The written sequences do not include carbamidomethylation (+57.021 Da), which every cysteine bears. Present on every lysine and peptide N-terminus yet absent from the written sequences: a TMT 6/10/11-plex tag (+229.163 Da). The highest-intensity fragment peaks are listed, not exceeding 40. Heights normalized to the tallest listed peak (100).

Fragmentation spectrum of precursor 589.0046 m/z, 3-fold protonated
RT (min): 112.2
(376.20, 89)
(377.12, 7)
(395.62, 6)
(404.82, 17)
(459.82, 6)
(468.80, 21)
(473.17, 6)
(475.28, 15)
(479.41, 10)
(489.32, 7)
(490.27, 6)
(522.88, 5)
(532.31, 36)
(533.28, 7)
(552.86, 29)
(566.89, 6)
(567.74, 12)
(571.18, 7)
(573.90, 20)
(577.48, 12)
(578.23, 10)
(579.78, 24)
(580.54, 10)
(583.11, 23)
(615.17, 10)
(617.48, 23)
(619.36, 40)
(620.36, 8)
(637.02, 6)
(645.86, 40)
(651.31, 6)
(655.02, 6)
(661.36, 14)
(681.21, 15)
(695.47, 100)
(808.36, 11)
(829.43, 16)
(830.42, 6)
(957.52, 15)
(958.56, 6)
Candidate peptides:
#1 ELFPIQM[+15.9949]EGVK (99%)
PTMs: oxidation on M7; Elemental formula: C75[13C]8H135N15[15N]2O22S; Calculated mass: 1763.9897 Da; Error: +1.3 ppm; Intensity explained: 79%; Bond coverage: 7 of 10; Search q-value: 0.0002; From protein: Mitochondrial import receptor subunit TOM40 homolog (TOMM40, O96008); Location: 92-102; Species: Homo sapiens; Precursor neutral mass: 1763.992 Da
Ions assigned: y1 at 376.20; y2 at 475.28; y3 at 532.31; y4 at 661.36; y5 at 808.36; y5++ at 404.82; y6++ at 468.80; y8++ at 573.90; b3 at 619.36; b5 at 829.43; b6 at 957.52; b6++ at 479.41; b7++ at 552.86; b8++ at 617.48; b9++ at 645.86; b10++ at 695.47; y5-H2O++ at 395.62; y6-H2O++ at 459.82; precursor-H2O+++ at 583.11; y1 isotope at 377.12; y3 isotope at 533.28; b3 isotope at 620.36; b5 isotope at 830.42; b6 isotope at 958.56

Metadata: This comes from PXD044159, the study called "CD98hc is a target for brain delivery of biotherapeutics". The sample under study is from Homo sapiens. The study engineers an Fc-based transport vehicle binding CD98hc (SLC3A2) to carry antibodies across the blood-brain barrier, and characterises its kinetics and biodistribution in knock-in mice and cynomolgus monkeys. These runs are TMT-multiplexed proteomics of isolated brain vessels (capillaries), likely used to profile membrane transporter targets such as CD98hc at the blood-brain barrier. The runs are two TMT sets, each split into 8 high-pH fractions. Cleavage enzyme: trypsin. Fragment spectra were generated by CID and measured on Orbitrap Fusion. Fragment tolerance: 0.5 m/z.